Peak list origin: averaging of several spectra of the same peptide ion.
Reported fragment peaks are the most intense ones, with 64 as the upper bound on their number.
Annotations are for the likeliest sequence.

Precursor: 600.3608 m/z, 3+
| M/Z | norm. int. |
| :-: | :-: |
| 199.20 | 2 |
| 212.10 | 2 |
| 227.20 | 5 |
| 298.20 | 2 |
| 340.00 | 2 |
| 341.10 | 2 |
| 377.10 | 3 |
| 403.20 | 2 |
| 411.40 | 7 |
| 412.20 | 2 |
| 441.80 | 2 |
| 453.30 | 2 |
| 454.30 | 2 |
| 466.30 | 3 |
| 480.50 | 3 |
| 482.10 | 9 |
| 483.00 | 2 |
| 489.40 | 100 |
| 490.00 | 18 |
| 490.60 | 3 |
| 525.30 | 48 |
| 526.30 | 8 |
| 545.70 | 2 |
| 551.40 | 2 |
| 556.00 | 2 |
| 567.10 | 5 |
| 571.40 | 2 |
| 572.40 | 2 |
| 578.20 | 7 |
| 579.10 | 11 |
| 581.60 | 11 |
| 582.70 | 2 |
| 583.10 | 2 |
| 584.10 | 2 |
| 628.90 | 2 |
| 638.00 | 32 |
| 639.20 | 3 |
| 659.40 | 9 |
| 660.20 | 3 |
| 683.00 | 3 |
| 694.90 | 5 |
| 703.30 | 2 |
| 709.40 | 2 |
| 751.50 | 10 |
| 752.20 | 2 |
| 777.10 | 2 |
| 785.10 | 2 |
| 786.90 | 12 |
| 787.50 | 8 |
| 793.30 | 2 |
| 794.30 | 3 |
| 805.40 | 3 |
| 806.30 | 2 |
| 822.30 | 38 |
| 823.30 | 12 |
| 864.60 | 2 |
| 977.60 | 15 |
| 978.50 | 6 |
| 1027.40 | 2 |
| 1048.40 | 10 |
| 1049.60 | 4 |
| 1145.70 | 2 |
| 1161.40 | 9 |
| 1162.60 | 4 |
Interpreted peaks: y5 (525.30) | y9 (977.60) | y9^2 (489.40) | y12^2 (659.40) | y13^2 (694.90) | y15^2 (786.90) | b2 (227.20) | b3 (298.20) | b5 (482.10) | b8 (822.30) | b10 (1048.40) | b11 (1161.40) | b11^2 (581.60) | b12^2 (638.00) | b6-H2O (578.20) | b6-NH3 (579.10) | b8-NH3 (805.40) | b11-H2O^2 (572.40) | y7 or y14^2 (751.50) | b5 isotope (483.00) | y5 isotope (526.30) | b8-NH3 isotope (806.30) | b8 isotope (823.30) | y9 isotope (978.50) | b10 isotope (1049.60) | b11 isotope (1162.60)
Possible sequences:
#1 ILALANPEPEILPPLAK | 99%
Modifications: none
Explained intensity: 77%
From protein: NADP-dependent malic enzyme (maeB, P76558)
Taxon: Escherichia coli

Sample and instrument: Sampled organism(s): Escherichia coli. These are CID spectra. MS2 resolution: low (0.5 m/z tolerance).